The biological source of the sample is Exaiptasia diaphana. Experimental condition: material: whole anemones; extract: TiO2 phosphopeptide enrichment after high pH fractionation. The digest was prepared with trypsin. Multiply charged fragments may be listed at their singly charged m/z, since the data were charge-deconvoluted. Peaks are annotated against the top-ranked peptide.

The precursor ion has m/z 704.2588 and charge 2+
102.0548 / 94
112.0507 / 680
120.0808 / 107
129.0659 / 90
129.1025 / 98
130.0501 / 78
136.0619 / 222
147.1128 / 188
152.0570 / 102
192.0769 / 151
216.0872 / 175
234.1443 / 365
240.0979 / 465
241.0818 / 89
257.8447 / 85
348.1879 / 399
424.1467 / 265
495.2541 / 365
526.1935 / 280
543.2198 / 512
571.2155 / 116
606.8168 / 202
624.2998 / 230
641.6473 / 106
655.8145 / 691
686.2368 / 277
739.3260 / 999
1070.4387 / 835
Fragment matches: 739.3260: y6; 1070.4387: y9-H3PO4; 240.0979: b2; 348.1879: y3; 234.1443: y2; 495.2541: y4; 686.2368: b6-H3PO4; 424.1467: b4-H3PO4; 624.2998: y5; 147.1128: y1; 571.2155: b5-H3PO4; 120.0808: immonium F; 129.1025: y1-H2O; 102.0548: immonium E
Assignment: (pyro)-QQDS(ph)FDEFNSK (99%)
Modified residues: cyclisation to pyroglutamate on the N-terminus and phosphorylation on S4
Formula: C57H79N14O26P
Theoretical neutral mass: 1406.5028 Da
Error: +0.2 ppm
Bond coverage: 7 of 10
Protein: ENTH domain-containing protein (A0A913Y584)
Protein positions: 179-189
Taxon: Exaiptasia diaphana
Observed mass: 1406.503 Da
Residues the ladder does not order: Q1-Q2, D3-F5